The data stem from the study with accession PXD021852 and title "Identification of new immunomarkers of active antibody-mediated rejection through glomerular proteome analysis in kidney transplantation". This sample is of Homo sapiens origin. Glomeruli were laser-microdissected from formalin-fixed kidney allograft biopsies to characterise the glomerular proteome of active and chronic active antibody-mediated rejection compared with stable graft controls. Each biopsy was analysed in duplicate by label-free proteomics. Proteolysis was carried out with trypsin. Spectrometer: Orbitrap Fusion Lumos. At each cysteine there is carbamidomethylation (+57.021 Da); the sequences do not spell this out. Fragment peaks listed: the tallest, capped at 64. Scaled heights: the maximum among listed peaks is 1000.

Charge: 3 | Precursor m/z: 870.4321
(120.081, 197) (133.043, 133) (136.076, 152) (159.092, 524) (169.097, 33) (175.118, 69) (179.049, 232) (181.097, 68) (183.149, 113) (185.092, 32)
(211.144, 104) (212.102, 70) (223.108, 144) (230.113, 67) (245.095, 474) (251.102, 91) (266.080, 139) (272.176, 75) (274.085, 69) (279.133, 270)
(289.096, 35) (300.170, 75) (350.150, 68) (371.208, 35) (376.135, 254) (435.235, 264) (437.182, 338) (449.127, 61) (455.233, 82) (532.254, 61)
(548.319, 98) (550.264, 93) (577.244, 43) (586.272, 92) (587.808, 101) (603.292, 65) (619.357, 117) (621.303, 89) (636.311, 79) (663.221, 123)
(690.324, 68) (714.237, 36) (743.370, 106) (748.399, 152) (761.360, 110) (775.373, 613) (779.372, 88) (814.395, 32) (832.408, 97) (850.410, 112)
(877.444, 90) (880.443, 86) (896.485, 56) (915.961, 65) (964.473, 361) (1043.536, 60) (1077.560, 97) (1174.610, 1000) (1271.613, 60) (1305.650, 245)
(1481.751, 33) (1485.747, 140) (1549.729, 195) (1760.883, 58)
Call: SYWLASAAPLPM(ox)MPLSEEAIRPY - fair; alternatively SYWLASAAPLP(ox)MMPLSEEAIRPY - speculative
The fragments leave the site open.
Protein: Collagen alpha-4(IV) chain (COL4A4, P53420)
Species: Homo sapiens
Identified fragments (first sequence): 136.076: immonium Y; 159.092: immonium W; 169.097: internal AP; 183.149: internal PL-CO; 211.144: internal PL; 212.102: internal ASA-H2O; 223.108: a2; 230.113: internal ASA; 245.095: internal PM(ox); 251.102: b2; 272.176: internal WL-CO; 279.133: y2; 300.170: internal WL; 350.150: internal YW; 371.208: internal WLA; 376.135: internal PM(ox)M; 435.235: y3; 437.182: b3; 455.233: internal PLPM(ox); 532.254: b4-H2O; 548.319: y4; 550.264: b4; 586.272: internal PLPM(ox)M; 587.808: y10++; 603.292: b5-H2O; 619.357: y5; 621.303: b5; 690.324: b6-H2O; 743.370: y13-CH4SO++; 748.399: y6; 761.360: b7-H2O; 775.373: y13++; 779.372: b7; 850.410: b8; 877.444: y7; 880.443: y15++; 915.961: y16++; 964.473: y8; 1077.560: y9; 1174.610: y10; 1305.650: y11; 1485.747: y13-CH4SO; 1549.729: y13